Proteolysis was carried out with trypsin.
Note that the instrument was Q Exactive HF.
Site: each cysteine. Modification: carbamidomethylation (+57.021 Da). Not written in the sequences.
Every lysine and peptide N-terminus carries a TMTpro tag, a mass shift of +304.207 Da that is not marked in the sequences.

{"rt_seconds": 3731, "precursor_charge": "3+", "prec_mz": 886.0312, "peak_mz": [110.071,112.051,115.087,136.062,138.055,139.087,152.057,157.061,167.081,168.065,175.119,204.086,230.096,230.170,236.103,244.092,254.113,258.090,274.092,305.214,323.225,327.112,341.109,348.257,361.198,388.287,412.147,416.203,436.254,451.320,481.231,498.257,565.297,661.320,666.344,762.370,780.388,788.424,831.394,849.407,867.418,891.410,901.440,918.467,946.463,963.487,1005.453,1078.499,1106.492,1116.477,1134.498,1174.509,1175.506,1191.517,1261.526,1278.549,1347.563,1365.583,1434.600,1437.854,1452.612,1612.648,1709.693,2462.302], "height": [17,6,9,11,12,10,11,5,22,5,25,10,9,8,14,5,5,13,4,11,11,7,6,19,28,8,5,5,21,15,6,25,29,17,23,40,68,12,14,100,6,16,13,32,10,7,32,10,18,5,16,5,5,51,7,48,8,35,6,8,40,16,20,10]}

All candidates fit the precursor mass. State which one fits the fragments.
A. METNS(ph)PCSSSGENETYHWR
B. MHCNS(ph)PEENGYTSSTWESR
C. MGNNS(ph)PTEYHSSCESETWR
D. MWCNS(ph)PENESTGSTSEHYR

A
Match counts for b and y ions: 18 for A, 3 for B, 3 for C and 2 for D.

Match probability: 99%
Fragment annotation: 110.07: imm. H, 175.12: y1, 230.10: internal PC-28, 244.09: internal EN, 258.09: internal PC, 305.21: cleaved tag, 361.20: y2, 436.25: b1, 481.23: y3-17, 498.26: y3, 565.30: b2, 661.32: y4, 666.34: b3, 762.37: y5, 780.39: b4, 849.41: b5-98, 891.41: y6, 946.46: b6-98, 1005.45: y7, 1106.49: b7-98, 1116.48: y8-18, 1134.50: y8, 1191.52: y9, 1261.53: y10-17, 1278.55: y10, 1347.56: y11-18, 1365.58: y11, 1434.60: y12-18, 1452.61: y12, 1612.65: y13, 1709.69: y14